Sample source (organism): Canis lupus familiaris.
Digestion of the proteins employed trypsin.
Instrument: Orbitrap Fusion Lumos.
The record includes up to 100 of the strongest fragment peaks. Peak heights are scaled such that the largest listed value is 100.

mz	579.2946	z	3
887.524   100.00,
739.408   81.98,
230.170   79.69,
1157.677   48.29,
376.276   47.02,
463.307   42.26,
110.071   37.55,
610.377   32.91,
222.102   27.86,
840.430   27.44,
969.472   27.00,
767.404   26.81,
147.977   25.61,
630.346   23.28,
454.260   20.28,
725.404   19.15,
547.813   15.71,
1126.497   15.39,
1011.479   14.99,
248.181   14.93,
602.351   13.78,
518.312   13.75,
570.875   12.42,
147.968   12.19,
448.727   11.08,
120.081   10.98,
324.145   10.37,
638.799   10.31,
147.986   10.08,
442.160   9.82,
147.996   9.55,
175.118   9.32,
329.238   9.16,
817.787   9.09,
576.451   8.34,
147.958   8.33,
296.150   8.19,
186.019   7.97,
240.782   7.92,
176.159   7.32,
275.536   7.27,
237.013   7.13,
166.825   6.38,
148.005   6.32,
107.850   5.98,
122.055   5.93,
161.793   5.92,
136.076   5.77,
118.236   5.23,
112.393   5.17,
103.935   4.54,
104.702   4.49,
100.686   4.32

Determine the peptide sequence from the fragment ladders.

Precursor (3+) at m/z 579.2946: neutral mass 1734.862 Da.

y series, reading in from the C-terminus, initial value water plus a proton (19.018):
y1 376.276: +357.258 = K(+229.16)
y2 463.307: +87.031 = S
y3 610.377: +147.070 = F
y4 725.404: +115.027 = D
y5 840.430: +115.026 = tentatively D
y6 969.472: +129.042 = E
From the last y ion to the intact peptide (MH+): 766.40 = an unresolved gap

From a start of one proton (1.007), the b ions read from the N-terminal end:
b1 329.238: +328.231 = V with the terminal +229.16
b3 630.346: +301.108 = possibly D + W
b4 767.404: +137.058 = H
b6 1011.479: +244.075 = possibly D + E, or M(+15.99) + P
b7 1126.497: +115.018 = D
Step from the last b ion to MH+ less water: 591.36 = an unresolved gap

The steps fix [TMT6plex]-V[gap 301.108]HE[gap 115.026]DFSK[TMT6plex], where a mass stands for residues that they leave open.

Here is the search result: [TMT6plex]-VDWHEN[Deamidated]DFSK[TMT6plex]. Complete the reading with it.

- DW: calculated 301.106, observed 301.108
- N[Deamidated]: calculated 115.027, observed 115.026
Total: 1734.862 Da calculated, 1734.862 Da from the precursor.

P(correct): 99%
Labelled peaks: 110.071 -> Imm-H, 120.081 -> Imm-F, 230.170 -> intact tag, 329.238 -> b1, 376.276 -> y1, 448.727 -> b5++, 463.307 -> y2, 602.351 -> a3, 610.377 -> y3, 630.346 -> b3, 725.404 -> y4, 739.408 -> a4, 767.404 -> b4, 840.430 -> y5, 969.472 -> y6, 1011.479 -> b6, 1126.497 -> b7